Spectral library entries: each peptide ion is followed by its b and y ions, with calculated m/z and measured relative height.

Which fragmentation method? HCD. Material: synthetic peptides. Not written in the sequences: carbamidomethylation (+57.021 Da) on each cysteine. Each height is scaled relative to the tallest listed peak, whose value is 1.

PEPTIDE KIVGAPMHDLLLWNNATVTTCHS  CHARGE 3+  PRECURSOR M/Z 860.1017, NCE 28
242.186 0.14 = b(2)
243.109 0.33 = y(2)
341.255 0.14 = b(3)
398.276 0.04 = b(4)
403.139 0.22 = y(3)
469.313 0.25 = b(5)
475.250 0.60 = b(9)++
504.187 0.22 = y(4)
531.792 0.90 = b(10)++
588.334 1.00 = b(11)++
605.235 0.71 = y(5)
644.876 0.75 = b(12)++
645.780 0.05 = y(11)++
697.407 0.05 = b(7)
704.303 0.30 = y(6)
737.916 0.38 = b(13)++
794.937 0.22 = b(14)++
805.351 0.64 = y(7)
834.465 0.05 = b(8)
851.958 0.19 = b(15)++
876.388 0.32 = y(8)
887.477 0.18 = b(16)++
938.001 0.06 = b(17)++
941.449 0.06 = y(16)++
949.492 0.12 = b(9)
987.535 0.06 = b(18)++
990.431 0.37 = y(9)
1055.496 0.07 = y(18)++
1062.576 0.09 = b(10)
1104.474 0.48 = y(10)
1119.525 0.06 = y(20)++
1169.059 0.15 = y(21)++
1175.661 0.21 = b(11)
1225.601 0.05 = y(22)++
1288.745 0.20 = b(12)
1290.553 0.28 = y(11)
1403.637 0.10 = y(12)

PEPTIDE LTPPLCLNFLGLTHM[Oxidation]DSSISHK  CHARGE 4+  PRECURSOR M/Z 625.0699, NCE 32
147.113 0.09 = y(1)
215.139 0.28 = b(2)
284.172 0.08 = y(2)
371.204 0.08 = y(3)
443.547 0.01 = y(12)+++
460.711 0.01 = y(8)++
481.242 0.01 = y(13)+++
484.288 0.02 = y(4)
522.329 0.03 = b(5)
529.240 0.13 = y(9)++
568.279 0.01 = y(15)+++
571.320 0.02 = y(5)
579.764 0.17 = y(10)++
636.306 0.07 = y(11)++
658.352 0.06 = y(6)
664.817 1.00 = y(12)++
682.359 0.10 = b(6)
721.359 0.30 = y(13)++
729.363 0.06 = y(19)+++
761.714 0.35 = y(20)+++
773.379 0.07 = y(7)
794.893 0.12 = y(14)++
795.396 0.10 = y(21)+++
851.914 0.06 = y(15)++
908.457 0.03 = y(16)++
909.486 0.07 = b(8)
920.414 0.08 = y(8)
988.472 0.02 = y(17)++
1056.555 0.03 = b(9)
1057.473 0.05 = y(9)
1093.540 0.02 = y(19)++
1158.521 0.03 = y(10)
1226.660 0.01 = b(11)
1328.626 0.01 = y(12)
1441.710 0.01 = y(13)

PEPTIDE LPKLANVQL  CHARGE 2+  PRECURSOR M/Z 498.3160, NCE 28
132.102 0.30 = y(1)
211.144 0.10 = b(2)
260.160 0.32 = y(2)
319.205 0.07 = b(6)++
339.239 0.14 = b(3)
359.229 0.04 = y(3)
368.739 0.25 = b(7)++
432.769 0.34 = b(8)++
441.774 0.30 = y(8)++
452.323 0.09 = b(4)
473.272 0.03 = y(4)
523.360 0.11 = b(5)
637.403 0.53 = b(6)
736.472 1.00 = b(7)
785.488 0.15 = y(7)
864.530 0.32 = b(8)
882.541 0.30 = y(8)